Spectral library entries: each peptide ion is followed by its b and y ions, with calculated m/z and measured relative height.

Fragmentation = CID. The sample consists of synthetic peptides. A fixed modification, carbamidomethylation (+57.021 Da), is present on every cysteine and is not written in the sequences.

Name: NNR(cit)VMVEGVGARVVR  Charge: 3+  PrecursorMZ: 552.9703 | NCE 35
229.0931 Th, 6 <b2>
308.6472 Th, 2 <b5(2+)>
329.2114 Th, 3 <y6(2+)>
386.1783 Th, 8 <b3>
407.2563 Th, 10 <y8(2+)>
422.7027 Th, 3 <b7(2+)>
451.2134 Th, 4 <b8(2+)>
471.7776 Th, 14 <y9(2+)>
485.2467 Th, 6 <b4>
521.3118 Th, 20 <y10(2+)>
586.8320 Th, 81 <y11(2+)>
636.3663 Th, 100 <y12(2+)>
715.3556 Th, 31 <b6>
771.9303 Th, 1 <y14(2+)>

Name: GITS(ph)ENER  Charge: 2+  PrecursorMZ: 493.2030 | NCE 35
171.1128 Th, 10 <b2>
175.1190 Th, 7 <y1>
272.1605 Th, 10 <b3>
304.1616 Th, 4 <y2>
357.6263 Th, 1 <y5(2+)>
408.1502 Th, 100 <y6(2+)>
418.2045 Th, 21 <y3>
439.1588 Th, 4 <b4>
464.6922 Th, 5 <y7(2+)>
547.2471 Th, 5 <y4>
568.2014 Th, 2 <b5>
682.2444 Th, 4 <b6>
714.2454 Th, 17 <y5>
811.2869 Th, 4 <b7>
815.2931 Th, 34 <y6>

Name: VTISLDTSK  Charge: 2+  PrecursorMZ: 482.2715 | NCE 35
201.1234 Th, 28 <b2>
314.2074 Th, 2 <b3>
335.1925 Th, 3 <y3>
382.2134 Th, 15 <y7(2+)>
401.2395 Th, 7 <b4>
432.7373 Th, 4 <y8(2+)>
450.2195 Th, 9 <y4>
514.3235 Th, 2 <b5>
563.3035 Th, 13 <y5>
629.3505 Th, 2 <b6>
650.3356 Th, 51 <y6>
763.4196 Th, 100 <y7>
817.4302 Th, 2 <b8>
864.4673 Th, 9 <y8>

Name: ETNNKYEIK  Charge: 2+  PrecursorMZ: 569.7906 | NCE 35
260.1969 Th, 32 <y2>
389.2395 Th, 6 <y3>
397.7240 Th, 1 <y6(2+)>
440.1958 Th, 3 <b7(2+)>
454.7455 Th, 10 <y7(2+)>
459.1834 Th, 1 <b4>
496.7378 Th, 7 <b8(2+)>
505.2693 Th, 25 <y8(2+)>
552.3028 Th, 100 <y4>
587.2784 Th, 3 <b5>
680.3978 Th, 10 <y5>
750.3417 Th, 4 <b6>
794.4407 Th, 4 <y6>
879.3843 Th, 28 <b7>
908.4836 Th, 6 <y7>
992.4683 Th, 9 <b8>

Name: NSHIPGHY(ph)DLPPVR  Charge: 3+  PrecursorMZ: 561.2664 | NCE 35
170.0742 Th, 1 <b3(2+)>
175.1190 Th, 10 <y1>
186.1237 Th, 3 <y3(2+)>
202.0822 Th, 3 <b2>
226.6162 Th, 22 <b4(2+)>
234.6501 Th, 18 <y4(2+)>
274.1874 Th, 3 <y2>
275.1426 Th, 1 <b5(2+)>
291.1921 Th, 6 <y5(2+)>
339.1411 Th, 19 <b3>
348.7056 Th, 6 <y6(2+)>
371.2401 Th, 14 <y3>
372.1828 Th, 17 <b7(2+)>
452.2252 Th, 31 <b4>
468.2929 Th, 95 <y4>
470.2204 Th, 23 <y7(2+)>
493.6976 Th, 21 <b8(2+)>
538.7499 Th, 38 <y8(2+)>
549.2780 Th, 92 <b5>
551.2111 Th, 100 <b9(2+)>
567.2606 Th, 3 <y9(2+)>
581.3770 Th, 27 <y5>
606.2994 Th, 12 <b6>
607.7532 Th, 27 <b10(2+)>
615.7870 Th, 88 <y10(2+)>
656.2795 Th, 9 <b11(2+)>
672.3290 Th, 47 <y11(2+)>
696.4039 Th, 13 <y6>
704.8059 Th, 5 <b12(2+)>
740.8585 Th, 31 <y12(2+)>
743.3583 Th, 4 <b7>
754.3401 Th, 8 <b13(2+)>
784.3745 Th, 8 <y13(2+)>
939.4335 Th, 12 <y7>
1214.4990 Th, 4 <b10>
1230.5667 Th, 3 <y10>

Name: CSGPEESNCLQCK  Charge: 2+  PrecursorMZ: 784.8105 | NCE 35
248.0699 Th, 5 <b2>
305.0914 Th, 6 <b3>
307.1435 Th, 30 <y2>
435.2020 Th, 18 <y3>
531.1868 Th, 9 <b5>
548.2861 Th, 19 <y4>
632.7684 Th, 33 <y10(2+)>
660.2294 Th, 18 <b6>
661.2792 Th, 94 <y11(2+)>
704.7952 Th, 12 <y12(2+)>
708.3168 Th, 27 <y5>
747.2614 Th, 7 <b7>
822.3597 Th, 36 <y6>
861.3043 Th, 7 <b8>
909.3917 Th, 100 <y7>
1021.3350 Th, 10 <b9>
1038.4343 Th, 44 <y8>
1134.4191 Th, 18 <b10>
1167.4769 Th, 5 <y9>
1262.4777 Th, 22 <b11>
1264.5297 Th, 32 <y10>
1321.5511 Th, 29 <y11>
1408.5831 Th, 1 <y12>
1422.5083 Th, 8 <b12>

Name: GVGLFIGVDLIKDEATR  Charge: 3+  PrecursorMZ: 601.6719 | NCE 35
214.1186 Th, 4 <b3>
327.2027 Th, 9 <b4>
360.1878 Th, 2 <y6(2+)>
473.2718 Th, 3 <y8(2+)>
474.2711 Th, 8 <b5>
476.2463 Th, 2 <y4>
530.7853 Th, 4 <y9(2+)>
580.3195 Th, 4 <y10(2+)>
587.3552 Th, 9 <b6>
591.2733 Th, 4 <y5>
608.8303 Th, 10 <y11(2+)>
665.3723 Th, 31 <y12(2+)>
719.3682 Th, 3 <y6>
738.9065 Th, 85 <y13(2+)>
795.4485 Th, 6 <y14(2+)>
823.9592 Th, 100 <y15(2+)>
832.4523 Th, 1 <y7>

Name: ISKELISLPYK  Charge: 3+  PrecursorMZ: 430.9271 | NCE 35
201.1234 Th, 9 <b2>
204.1181 Th, 4 <y3(2+)>
260.6601 Th, 4 <y4(2+)>
286.1761 Th, 2 <b5(2+)>
304.1761 Th, 9 <y5(2+)>
310.1761 Th, 2 <y2>
329.2183 Th, 90 <b3>
342.7182 Th, 34 <b6(2+)>
360.7182 Th, 5 <y6(2+)>
386.2342 Th, 6 <b7(2+)>
407.2289 Th, 66 <y3>
442.7762 Th, 6 <b8(2+)>
458.2609 Th, 4 <b4>
520.3130 Th, 12 <y4>
545.8290 Th, 11 <y9(2+)>
571.3450 Th, 27 <b5>
572.8342 Th, 8 <b10(2+)>
589.3450 Th, 100 <y10(2+)>
607.3450 Th, 87 <y5>
684.4291 Th, 15 <b6>
720.4291 Th, 3 <y6>
771.4611 Th, 11 <b7>
884.5452 Th, 1 <b8>

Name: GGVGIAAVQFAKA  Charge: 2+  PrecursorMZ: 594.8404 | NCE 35
214.1186 Th, 2 <b3>
218.1499 Th, 17 <y2>
271.1401 Th, 7 <b4>
289.1870 Th, 6 <y3>
384.2242 Th, 29 <b5>
403.2320 Th, 1 <y8(2+)>
436.2554 Th, 28 <y4>
455.2613 Th, 23 <b6>
459.7740 Th, 3 <y9(2+)>
488.2847 Th, 8 <y10(2+)>
526.2984 Th, 25 <b7>
537.8190 Th, 12 <y11(2+)>
550.3166 Th, 89 <b12(2+)>
564.3140 Th, 32 <y5>
566.3297 Th, 12 <y12(2+)>
625.3668 Th, 28 <b8>
663.3824 Th, 23 <y6>
734.4196 Th, 38 <y7>
753.4254 Th, 35 <b9>
805.4567 Th, 72 <y8>
900.4938 Th, 16 <b10>
918.5407 Th, 7 <y9>
971.5309 Th, 100 <b11>
975.5622 Th, 12 <y10>

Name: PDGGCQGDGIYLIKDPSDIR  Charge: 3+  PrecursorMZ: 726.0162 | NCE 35
270.1085 Th, 1 <b3>
288.2030 Th, 37 <y2>
294.1610 Th, 1 <y5(2+)>
415.7220 Th, 1 <y7(2+)>
487.1606 Th, 1 <b5>
528.8060 Th, 1 <y9(2+)>
587.3148 Th, 34 <y5>
610.3377 Th, 4 <y10(2+)>
615.2191 Th, 2 <b6>
666.8797 Th, 2 <y11(2+)>
672.2406 Th, 2 <b7>
695.3904 Th, 12 <y12(2+)>
702.3417 Th, 19 <y6>
752.9039 Th, 2 <y13(2+)>
781.4147 Th, 7 <y14(2+)>
787.2675 Th, 7 <b8>
795.3669 Th, 38 <b15(2+)>
830.4366 Th, 12 <y7>
844.2890 Th, 2 <b9>
845.4440 Th, 4 <y15(2+)>
925.4593 Th, 3 <y16(2+)>
943.5208 Th, 5 <y8>
944.9227 Th, 100 <b18(2+)>
953.9700 Th, 2 <y17(2+)>
957.3730 Th, 8 <b10>
982.4807 Th, 15 <y18(2+)>
1001.4648 Th, 2 <b19(2+)>
1039.9943 Th, 8 <y19(2+)>
1056.6047 Th, 2 <y9>
1120.4364 Th, 5 <b11>
1233.5205 Th, 5 <b12>
1346.6045 Th, 8 <b13>

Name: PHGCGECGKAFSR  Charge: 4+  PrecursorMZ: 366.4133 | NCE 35
175.1190 Th, 1 <y1>
205.1133 Th, 2 <y3(2+)>
226.5892 Th, 5 <b4(2+)>
235.1190 Th, 9 <b2>
240.6319 Th, 3 <y4(2+)>
255.0999 Th, 3 <b5(2+)>
262.1510 Th, 6 <y2>
275.8061 Th, 8 <y7(3+)>
292.1404 Th, 5 <b3>
304.6794 Th, 3 <y5(2+)>
318.8203 Th, 2 <y8(3+)>
319.6212 Th, 27 <b6(2+)>
328.4656 Th, 5 <b9(3+)>
333.1901 Th, 30 <y6(2+)>
337.8274 Th, 7 <y9(3+)>
352.1446 Th, 4 <b10(3+)>
391.1710 Th, 5 <y10(3+)>
399.6365 Th, 11 <b7(2+)>
409.2194 Th, 6 <y3>
410.1781 Th, 5 <y11(3+)>
413.2054 Th, 100 <y7(2+)>
428.1472 Th, 1 <b8(2+)>
452.1711 Th, 7 <b4>
455.8644 Th, 2 <y12(3+)>
477.7267 Th, 9 <y8(2+)>
480.2565 Th, 7 <y4>
492.1947 Th, 4 <b9(2+)>
506.2375 Th, 31 <y9(2+)>
509.1925 Th, 9 <b5>
527.7133 Th, 3 <b10(2+)>
638.2351 Th, 3 <b6>

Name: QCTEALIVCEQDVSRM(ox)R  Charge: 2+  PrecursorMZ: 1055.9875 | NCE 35
664.3559 Th, 100 <y5>
796.8978 Th, 43 <y13(2+)>
907.4414 Th, 29 <y7>
911.9429 Th, 29 <y15(2+)>
991.9583 Th, 86 <y16(2+)>
1447.6191 Th, 43 <b12>

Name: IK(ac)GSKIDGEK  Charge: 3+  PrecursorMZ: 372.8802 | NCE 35
147.1128 Th, 4 <y1>
278.6763 Th, 2 <b5(2+)>
281.1476 Th, 8 <y5(2+)>
284.1969 Th, 19 <b2>
333.1768 Th, 13 <y3>
335.2183 Th, 7 <b6(2+)>
341.2183 Th, 2 <b3>
345.1951 Th, 2 <y6(2+)>
388.7111 Th, 2 <y7(2+)>
392.7318 Th, 7 <b7(2+)>
417.2218 Th, 100 <y8(2+)>
428.2504 Th, 3 <b4>
448.2038 Th, 18 <y4>
485.7638 Th, 5 <b9(2+)>
502.2746 Th, 77 <y9(2+)>
556.3453 Th, 6 <b5>
561.2878 Th, 7 <y5>
669.4294 Th, 1 <b6>

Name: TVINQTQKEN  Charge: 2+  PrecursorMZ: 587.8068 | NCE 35
201.1234 Th, 25 <b2>
262.1034 Th, 7 <y2>
314.2074 Th, 16 <b3>
390.1983 Th, 22 <y3>
428.2504 Th, 4 <b4>
457.2587 Th, 13 <b8(2+)>
487.7487 Th, 65 <y8(2+)>
518.2569 Th, 4 <y4>
521.7800 Th, 100 <b9(2+)>
556.3090 Th, 17 <b5>
619.3046 Th, 13 <y5>
657.3566 Th, 5 <b6>
747.3632 Th, 8 <y6>
785.4152 Th, 20 <b7>
861.4061 Th, 45 <y7>
913.5101 Th, 7 <b8>
974.4902 Th, 26 <y8>
1042.5527 Th, 36 <b9>